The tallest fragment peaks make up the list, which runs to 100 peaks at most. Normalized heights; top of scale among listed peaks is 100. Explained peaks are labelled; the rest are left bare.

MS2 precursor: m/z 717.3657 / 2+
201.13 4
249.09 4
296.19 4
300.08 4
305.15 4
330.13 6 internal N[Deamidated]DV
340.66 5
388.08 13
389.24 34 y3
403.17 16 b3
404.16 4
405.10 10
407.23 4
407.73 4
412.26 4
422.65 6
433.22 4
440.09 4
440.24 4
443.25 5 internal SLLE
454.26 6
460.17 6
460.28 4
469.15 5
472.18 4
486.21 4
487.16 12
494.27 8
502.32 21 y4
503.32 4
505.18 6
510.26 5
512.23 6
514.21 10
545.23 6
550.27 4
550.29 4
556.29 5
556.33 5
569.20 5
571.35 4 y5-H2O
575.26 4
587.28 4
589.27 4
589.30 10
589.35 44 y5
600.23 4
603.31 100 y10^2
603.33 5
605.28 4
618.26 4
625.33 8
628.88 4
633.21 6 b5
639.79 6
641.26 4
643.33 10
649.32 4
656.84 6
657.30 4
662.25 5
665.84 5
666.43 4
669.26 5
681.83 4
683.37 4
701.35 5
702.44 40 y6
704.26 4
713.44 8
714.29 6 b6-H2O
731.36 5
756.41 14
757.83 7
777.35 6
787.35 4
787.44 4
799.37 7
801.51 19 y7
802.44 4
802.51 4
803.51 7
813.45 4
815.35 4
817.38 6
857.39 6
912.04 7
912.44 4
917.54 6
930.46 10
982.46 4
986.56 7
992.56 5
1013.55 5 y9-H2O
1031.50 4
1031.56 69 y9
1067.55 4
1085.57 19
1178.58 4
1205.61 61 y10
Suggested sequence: DIC[Propionamide]N[Deamidated]DVLSLLEK
Confidence: confident
Modified residues: propionamide on C3 and deamidation on N4; Cleavages seen: 7 of 11; Protein match: 14-3-3 protein zeta/delta (YWHAZ, P63104); Location: 92-103; Species: Homo sapiens

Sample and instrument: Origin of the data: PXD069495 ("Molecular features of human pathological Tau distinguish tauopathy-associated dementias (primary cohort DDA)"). Sample from Homo sapiens. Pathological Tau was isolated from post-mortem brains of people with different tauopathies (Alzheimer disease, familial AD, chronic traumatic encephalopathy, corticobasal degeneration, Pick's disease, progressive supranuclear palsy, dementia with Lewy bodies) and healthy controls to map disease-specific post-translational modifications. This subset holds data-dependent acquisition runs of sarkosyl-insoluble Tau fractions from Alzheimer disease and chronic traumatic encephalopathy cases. Sample details: material: cerebral cortex; clinical group: chronic traumatic encephalopathy; extract: sarkosyl-insoluble fraction. The digesting enzyme was trypsin. Spectrometer: timsTOF Pro.